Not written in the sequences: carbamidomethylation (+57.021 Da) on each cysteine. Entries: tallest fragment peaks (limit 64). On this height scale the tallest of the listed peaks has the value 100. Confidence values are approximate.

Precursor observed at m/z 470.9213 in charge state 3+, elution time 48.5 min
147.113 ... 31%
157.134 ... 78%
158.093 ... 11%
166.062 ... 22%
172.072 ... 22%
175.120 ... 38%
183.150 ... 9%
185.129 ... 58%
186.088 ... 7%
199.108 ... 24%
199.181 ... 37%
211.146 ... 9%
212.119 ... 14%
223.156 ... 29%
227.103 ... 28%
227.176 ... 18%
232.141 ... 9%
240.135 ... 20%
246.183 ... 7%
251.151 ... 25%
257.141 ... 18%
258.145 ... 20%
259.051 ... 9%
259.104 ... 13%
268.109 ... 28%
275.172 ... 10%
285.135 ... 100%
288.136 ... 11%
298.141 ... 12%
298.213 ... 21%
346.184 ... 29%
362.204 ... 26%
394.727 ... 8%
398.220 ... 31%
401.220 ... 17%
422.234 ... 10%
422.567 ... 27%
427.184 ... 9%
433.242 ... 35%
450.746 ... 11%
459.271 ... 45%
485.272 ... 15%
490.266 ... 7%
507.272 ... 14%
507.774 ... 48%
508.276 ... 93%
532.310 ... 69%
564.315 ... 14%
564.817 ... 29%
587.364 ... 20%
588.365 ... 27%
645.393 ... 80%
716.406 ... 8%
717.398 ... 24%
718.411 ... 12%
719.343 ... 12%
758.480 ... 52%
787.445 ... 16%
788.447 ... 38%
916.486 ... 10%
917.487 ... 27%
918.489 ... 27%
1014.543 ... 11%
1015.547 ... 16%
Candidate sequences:
1. FHLPEAEKLNGR - 0.99
Molecular formula: C63H99N19O18
Backbone bonds with an ion: 10 of 11
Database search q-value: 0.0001
Order not fixed by the main ion series: F1-H2
Peak labels: b2 285.14; y4 459.27; y1 175.12; b3 398.22; y3 346.18; y5 587.36; a2 257.14; y7 787.45; int. EKLN 485.27; y9²⁺ 507.27; int. PEA 298.14; y1-NH3 158.09; y8 916.49; y2 232.14; int. PEAE 427.18; y6 716.41

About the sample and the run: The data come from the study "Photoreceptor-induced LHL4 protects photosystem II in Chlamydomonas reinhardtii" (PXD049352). Taxon: Chlamydomonas reinhardtii. The study examines how the LHC-like protein LHL4, induced by UV-B and blue light photoreceptor signalling in Chlamydomonas reinhardtii, protects photosystem II under light stress. Crosslinking mass spectrometry was applied to LHL4-containing blue native gel bands from thylakoids to map its interaction with monomeric photosystem II core complexes. Proteins were cut into peptides with trypsin. Recorded on Orbitrap Exploris 480.